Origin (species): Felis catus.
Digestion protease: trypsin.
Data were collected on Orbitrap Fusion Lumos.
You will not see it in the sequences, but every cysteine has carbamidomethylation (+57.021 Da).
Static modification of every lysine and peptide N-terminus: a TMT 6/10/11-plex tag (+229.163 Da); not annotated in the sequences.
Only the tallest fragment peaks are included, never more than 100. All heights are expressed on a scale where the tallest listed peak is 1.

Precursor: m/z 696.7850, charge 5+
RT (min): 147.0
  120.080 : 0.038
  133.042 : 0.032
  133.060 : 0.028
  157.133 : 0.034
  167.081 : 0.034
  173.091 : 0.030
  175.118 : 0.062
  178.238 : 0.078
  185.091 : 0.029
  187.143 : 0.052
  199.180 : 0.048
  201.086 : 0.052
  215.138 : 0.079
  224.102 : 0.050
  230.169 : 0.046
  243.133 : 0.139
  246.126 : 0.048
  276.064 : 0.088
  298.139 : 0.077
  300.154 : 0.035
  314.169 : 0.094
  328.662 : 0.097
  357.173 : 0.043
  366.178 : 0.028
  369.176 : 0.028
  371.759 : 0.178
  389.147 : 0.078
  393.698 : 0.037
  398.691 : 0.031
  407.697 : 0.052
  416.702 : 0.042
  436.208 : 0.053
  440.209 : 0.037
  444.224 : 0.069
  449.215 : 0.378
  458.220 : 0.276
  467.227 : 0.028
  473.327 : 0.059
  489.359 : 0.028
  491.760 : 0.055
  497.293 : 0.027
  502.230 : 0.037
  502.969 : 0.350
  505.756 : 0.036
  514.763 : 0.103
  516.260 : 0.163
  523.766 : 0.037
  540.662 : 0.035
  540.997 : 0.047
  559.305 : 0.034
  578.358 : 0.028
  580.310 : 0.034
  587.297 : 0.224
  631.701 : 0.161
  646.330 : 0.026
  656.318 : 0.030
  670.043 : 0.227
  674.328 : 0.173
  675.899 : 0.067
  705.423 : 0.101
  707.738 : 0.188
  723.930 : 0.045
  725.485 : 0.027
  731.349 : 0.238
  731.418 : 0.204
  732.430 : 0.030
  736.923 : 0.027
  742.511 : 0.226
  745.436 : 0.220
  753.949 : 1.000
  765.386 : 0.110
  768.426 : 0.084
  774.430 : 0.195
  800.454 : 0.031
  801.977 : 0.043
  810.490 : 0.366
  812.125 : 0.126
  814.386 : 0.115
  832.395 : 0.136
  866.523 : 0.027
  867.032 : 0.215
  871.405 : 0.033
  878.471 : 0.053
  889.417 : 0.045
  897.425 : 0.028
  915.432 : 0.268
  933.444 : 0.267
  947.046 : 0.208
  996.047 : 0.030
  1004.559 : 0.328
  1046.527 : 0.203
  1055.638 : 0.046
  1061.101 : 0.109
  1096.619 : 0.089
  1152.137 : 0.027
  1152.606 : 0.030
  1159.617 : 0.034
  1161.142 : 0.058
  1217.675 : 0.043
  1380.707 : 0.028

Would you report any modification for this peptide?
No, none.

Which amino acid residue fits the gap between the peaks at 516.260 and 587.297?
Taking the difference yields 71.037, in agreement with alanine (A), residue mass 71.037.

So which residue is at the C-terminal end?
Residue: arginine (R).

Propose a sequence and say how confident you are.
DGNASGTTLLEALDCILPPTRPTDKPLR
Assignment confidence: confident, 99%

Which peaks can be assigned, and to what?
133.042 (Imm-C(cam)), 173.091 (internal EA-CO), 175.118 (y1), 187.143 (internal TL-CO), 201.086 (internal EA), 215.138 (internal TL), 230.169 (tag ion), 243.133 (internal LE), 276.064 (internal DC), 300.154 (internal ALD), 314.169 (internal LEA), 371.759 (y4++), 389.147 (internal LDC), 502.230 (internal LDCI), 502.969 (y11+++), 516.260 (b3), 540.662 (y12+++), 540.997 (y12+++ isotope), 559.305 (a4), 578.358 (y13+++), 587.297 (b4), 631.701 (y14+++), 646.330 (a5), 656.318 (b5-H2O), 670.043 (y15+++), 674.328 (b5), 705.423 (y10++), 707.738 (y16+++), 725.485 (y4-NH3), 731.349 (b6), 731.418 (y17+++), 742.511 (y4), 745.436 (y11-NH3++), 753.949 (y11++), 774.430 (y18+++), 801.977 (y12-NH3++), 810.490 (y12++), 812.125 (y19+++), 814.386 (b7-H2O), 832.395 (b7), 867.032 (y13++), 915.432 (b8-H2O), 933.444 (b8), 947.046 (y14++), 996.047 (y15-NH3++), 1004.559 (y15++), 1046.527 (b9), 1055.638 (y7), 1061.101 (y16++), 1096.619 (y17++), 1152.137 (y18-H2O++), 1159.617 (b10), 1161.142 (y18++), 1217.675 (y19++)

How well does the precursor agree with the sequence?
The theoretical m/z is 696.7845, which gives an error of +0.8 ppm.